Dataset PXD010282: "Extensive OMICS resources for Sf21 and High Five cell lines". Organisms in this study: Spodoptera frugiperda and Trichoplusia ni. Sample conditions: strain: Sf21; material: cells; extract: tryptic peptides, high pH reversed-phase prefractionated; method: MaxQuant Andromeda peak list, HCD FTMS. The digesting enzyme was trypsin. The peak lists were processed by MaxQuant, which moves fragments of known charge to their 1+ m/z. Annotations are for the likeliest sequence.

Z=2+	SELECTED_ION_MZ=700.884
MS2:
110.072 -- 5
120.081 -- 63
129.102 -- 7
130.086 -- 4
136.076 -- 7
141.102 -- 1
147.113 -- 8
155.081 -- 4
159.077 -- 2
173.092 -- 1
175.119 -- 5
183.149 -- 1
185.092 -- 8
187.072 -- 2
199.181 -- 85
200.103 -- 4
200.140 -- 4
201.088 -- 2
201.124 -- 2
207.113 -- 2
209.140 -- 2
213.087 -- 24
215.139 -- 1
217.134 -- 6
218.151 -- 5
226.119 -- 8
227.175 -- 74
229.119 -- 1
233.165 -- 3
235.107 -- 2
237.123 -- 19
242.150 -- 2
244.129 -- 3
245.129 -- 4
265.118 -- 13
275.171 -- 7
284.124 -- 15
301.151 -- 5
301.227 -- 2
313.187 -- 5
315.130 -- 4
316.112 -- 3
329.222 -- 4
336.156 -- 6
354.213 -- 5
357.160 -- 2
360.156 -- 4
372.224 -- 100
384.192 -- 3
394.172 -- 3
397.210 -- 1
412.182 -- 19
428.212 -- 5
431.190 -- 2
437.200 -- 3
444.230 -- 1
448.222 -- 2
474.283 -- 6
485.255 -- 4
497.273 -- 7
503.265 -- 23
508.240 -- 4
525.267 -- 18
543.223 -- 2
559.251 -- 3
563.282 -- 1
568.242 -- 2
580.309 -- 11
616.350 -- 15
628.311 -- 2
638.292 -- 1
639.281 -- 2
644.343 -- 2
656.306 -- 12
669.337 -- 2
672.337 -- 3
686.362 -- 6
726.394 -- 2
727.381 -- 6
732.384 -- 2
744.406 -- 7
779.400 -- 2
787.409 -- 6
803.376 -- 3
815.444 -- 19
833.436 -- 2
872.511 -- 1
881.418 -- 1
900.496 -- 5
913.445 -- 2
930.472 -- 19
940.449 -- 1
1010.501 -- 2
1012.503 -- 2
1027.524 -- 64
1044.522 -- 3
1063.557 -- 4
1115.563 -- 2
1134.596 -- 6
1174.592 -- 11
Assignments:
* 147.11 = y1
* 218.15 = y2
* 275.17 = y3
* 372.22 = y4
* 503.27 = y5
* 616.35 = y6
* 744.41 = y7
* 815.44 = y8
* 930.47 = y9
* 1027.52 = y10
* 1174.59 = y11
* 644.34 = y12++
* 227.18 = b2
* 129.10 = y1-H2O
* 130.09 = y1-NH3
* 200.14 = y2-H2O
* 201.12 = y2-NH3
* 354.21 = y4-H2O
* 727.38 = y7-NH3
* 913.45 = y9-NH3
* 1010.50 = y10-NH3
* 199.18 = a2
* 155.08 = PG internal
* 159.08 = DA-CO internal
* 185.09 = PD-CO internal
* 187.07 = DA internal
* 200.10 = AQ internal
* 213.09 = PD internal
* 217.13 = FP-CO internal
* 226.12 = PGA internal
* 242.15 = QL internal
* 245.13 = FP internal
* 284.12 = PDA internal
* 313.19 = AQL internal
* 315.13 = DAQ internal
* 357.16 = MPGA internal
* 360.16 = FPD internal
* 412.18 = PDAQ internal
* 428.21 = DAQL internal
* 431.19 = FPDA internal
* 444.23 = AQLM internal
* 525.27 = PDAQL internal
* 656.31 = PDAQLM internal
* 120.08 = imm F
Leading candidate: LLFPDAQLMPGAK
Reliability: 99%
Modified residues: none | Molecular formula: C65H105N15O17S | Calculated mass: 1399.7534 Da | Matched intensity: 77% | Cleavages seen: 12 of 12 | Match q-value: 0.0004 | Source protein: pseudouridine 5'-phosphatase (LOC118277999, A0A2H1WMW9) | Protein positions: 82-94 | Measured neutral mass: 1399.753 Da